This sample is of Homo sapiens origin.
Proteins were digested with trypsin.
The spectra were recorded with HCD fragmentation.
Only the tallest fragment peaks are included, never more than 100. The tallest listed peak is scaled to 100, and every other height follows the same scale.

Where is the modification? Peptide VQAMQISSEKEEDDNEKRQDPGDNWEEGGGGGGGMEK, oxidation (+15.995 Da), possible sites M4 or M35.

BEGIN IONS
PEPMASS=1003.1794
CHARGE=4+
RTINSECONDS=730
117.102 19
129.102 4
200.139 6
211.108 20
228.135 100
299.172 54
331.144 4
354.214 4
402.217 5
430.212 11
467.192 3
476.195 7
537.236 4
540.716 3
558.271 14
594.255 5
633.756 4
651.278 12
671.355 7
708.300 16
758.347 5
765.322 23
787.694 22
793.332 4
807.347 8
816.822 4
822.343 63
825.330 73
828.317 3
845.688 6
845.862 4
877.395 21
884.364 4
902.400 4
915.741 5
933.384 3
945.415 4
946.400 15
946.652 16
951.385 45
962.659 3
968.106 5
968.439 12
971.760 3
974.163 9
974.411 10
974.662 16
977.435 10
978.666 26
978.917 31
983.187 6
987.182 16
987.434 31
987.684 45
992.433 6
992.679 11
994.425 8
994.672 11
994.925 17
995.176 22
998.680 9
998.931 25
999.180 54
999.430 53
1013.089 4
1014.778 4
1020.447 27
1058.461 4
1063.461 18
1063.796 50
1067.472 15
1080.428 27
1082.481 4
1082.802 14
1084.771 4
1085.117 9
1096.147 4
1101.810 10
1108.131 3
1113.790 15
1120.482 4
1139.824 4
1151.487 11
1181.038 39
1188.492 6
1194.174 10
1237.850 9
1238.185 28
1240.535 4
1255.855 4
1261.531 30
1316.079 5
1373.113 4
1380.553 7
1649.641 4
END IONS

Modification site M35, peptide VQAMQISSEKEEDDNEKRQDPGDNWEEGGGGGGGM[Oxidation]EK. Looking at y10 at 822.343, y17(2+) at 825.330 and y11 at 951.385, the match is with M35, not with M4.

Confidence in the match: 0.99
Fragment ions: 129.102 is y1-H2O; 200.139 is a2; 211.108 is b2-NH3; 228.135 is b2; 299.172 is b3; 331.144 is int. QAM; 402.217 is a4; 430.212 is b4; 467.192 is y11-H2O(2+); 476.195 is y11(2+); 537.236 is y5; 540.716 is y12(2+); 558.271 is b5; 594.255 is y6; 633.756 is y13(2+); 651.278 is y7; 671.355 is b6; 708.300 is y8; 758.347 is y10-CH4SO; 765.322 is y9; 787.694 is b20(3+); 793.332 is y17-CH4SO(2+); 807.347 is y23(3+); 816.822 is y17-NH3(2+); 822.343 is y10; 825.330 is y17(2+); 845.688 is y24(3+); 877.395 is b23(3+); 946.400 is y35(4+); 946.652 is y35(4+) isotope; 951.385 is y11; 977.435 is b25(3+); 987.182 is parent-CH4SO(4+); 987.434 is parent-CH4SO(4+) isotope; 987.684 is parent-CH4SO(4+) 2nd isotope; 998.680 is parent-H2O(4+); 998.931 is parent-NH3(4+); 999.180 is parent-NH3(4+) isotope; 999.430 is parent-NH3(4+) 2nd isotope; 1020.447 is b26(3+); 1063.461 is b27(3+); 1063.796 is b27(3+) isotope; 1080.428 is y12; 1082.481 is b28(3+); 1084.771 is y30(3+); 1113.790 is y31(3+); 1120.482 is b30(3+); 1151.487 is y32(3+); 1181.038 is b20(2+); 1194.174 is y33(3+); 1237.850 is y34(3+); 1238.185 is y34(3+) isotope; 1261.531 is y35(3+); 1380.553 is y14; 1649.641 is y17